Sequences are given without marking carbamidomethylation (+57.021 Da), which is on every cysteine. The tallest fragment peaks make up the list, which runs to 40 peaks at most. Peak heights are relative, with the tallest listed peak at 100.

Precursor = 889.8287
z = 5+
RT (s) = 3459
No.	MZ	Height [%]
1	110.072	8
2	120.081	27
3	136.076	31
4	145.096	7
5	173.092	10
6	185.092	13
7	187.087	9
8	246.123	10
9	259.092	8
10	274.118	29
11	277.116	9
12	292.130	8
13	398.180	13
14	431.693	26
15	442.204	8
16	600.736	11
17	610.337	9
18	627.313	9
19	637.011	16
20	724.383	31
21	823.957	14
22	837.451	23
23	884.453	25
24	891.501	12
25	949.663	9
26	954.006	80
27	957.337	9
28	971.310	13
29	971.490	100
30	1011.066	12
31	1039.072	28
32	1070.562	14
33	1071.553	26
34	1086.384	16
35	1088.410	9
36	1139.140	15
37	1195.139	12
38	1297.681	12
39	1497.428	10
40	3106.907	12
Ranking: {"SWEM[+15.9949]FEEMITTAEEFYQSLGIPYHIVNIVSGSLNHAASK": 0.50, "SWEMFEEM[+15.9949]ITTAEEFYQSLGIPYHIVNIVSGSLNHAASK": 0.40}
Localization is not certain.
From protein: Serine--tRNA ligase, cytoplasmic (SARS1, P49591)
Protein positions: 337-375
Observed mass: 4444.107 Da
Peak assignments, assuming the first:
y10: 971.49
y18++: 954.01
Imm-Y: 136.08
b2: 274.12
y20++: 1039.07
Imm-F: 120.08
y9: 884.45
b8: 1086.38
y22++: 1139.14
y11: 1070.56
y16++: 823.96
internal-PYH: 398.18
y13: 1297.68
internal-TA: 173.09
a2: 246.12
internal-PYHIV: 610.34
y6: 627.31
internal-FE: 277.12
Imm-H: 110.07
internal-EE: 259.09
internal-YQ: 292.13
internal-TA-CO: 145.10

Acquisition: Source species: Homo sapiens. Proteins were cut into peptides with trypsin. Precursor fragmentation: HCD.